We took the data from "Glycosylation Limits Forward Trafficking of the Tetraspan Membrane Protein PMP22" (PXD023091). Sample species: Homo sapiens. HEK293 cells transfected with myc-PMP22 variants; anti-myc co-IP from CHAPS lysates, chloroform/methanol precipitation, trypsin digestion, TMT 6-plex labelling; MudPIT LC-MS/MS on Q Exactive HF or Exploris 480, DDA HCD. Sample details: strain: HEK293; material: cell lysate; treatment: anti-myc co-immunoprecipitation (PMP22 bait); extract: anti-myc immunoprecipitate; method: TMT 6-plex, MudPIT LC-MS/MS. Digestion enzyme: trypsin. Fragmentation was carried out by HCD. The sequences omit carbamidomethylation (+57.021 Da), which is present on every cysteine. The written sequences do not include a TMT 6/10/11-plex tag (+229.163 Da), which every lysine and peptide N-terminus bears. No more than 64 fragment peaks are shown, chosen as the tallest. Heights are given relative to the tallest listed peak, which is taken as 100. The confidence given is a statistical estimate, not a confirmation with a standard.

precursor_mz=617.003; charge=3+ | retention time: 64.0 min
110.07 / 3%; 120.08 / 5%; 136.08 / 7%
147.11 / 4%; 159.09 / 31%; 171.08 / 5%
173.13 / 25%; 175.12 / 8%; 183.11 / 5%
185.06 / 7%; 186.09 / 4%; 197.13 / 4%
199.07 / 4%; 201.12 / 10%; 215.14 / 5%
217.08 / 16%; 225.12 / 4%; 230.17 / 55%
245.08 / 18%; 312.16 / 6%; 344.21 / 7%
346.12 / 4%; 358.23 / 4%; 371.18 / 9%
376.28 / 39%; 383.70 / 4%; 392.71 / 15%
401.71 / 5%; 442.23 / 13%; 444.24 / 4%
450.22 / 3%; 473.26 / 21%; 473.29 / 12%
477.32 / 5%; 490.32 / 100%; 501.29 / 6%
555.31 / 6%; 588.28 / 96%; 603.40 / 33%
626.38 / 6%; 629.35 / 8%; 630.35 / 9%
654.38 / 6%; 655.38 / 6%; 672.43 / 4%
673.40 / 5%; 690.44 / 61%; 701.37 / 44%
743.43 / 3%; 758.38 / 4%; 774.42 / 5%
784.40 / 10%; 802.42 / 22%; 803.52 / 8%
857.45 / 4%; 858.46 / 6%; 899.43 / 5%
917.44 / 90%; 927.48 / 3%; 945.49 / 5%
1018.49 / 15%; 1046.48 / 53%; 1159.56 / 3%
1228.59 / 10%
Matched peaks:
y1 376.28
y2 490.32
y3 603.40
y4 690.44
y5 803.52
b1 344.21
b2 473.26
b3 588.28
b4 701.37
b5 802.42
b6 917.44
b7 1046.48
b8 1159.56
y2-NH3 473.29
y4-H2O 672.43
b5-H2O 784.40
b6-H2O 899.43
b9-H2O 1228.59
a5 774.42
a7 1018.49
int(LS-CO) 173.13
int(LS-H2O) 183.11
int(LT-H2O) 197.13
int(TD-H2O) 199.07
int(LS) 201.12
int(LT) 215.14
int(TD) 217.08
int(ED) 245.08
int(TDE) 346.12
intact tag 230.17
Shortlist: {"NEDLTDELSLNK": "99%"}
Mods: only the fixed ones; Molecular formula: C73[13C]8H135N17[15N]2O29; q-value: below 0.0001; From protein: Dual specificity protein kinase TTK (TTK, P33981); Residues: 29-40; Protein's organism: Homo sapiens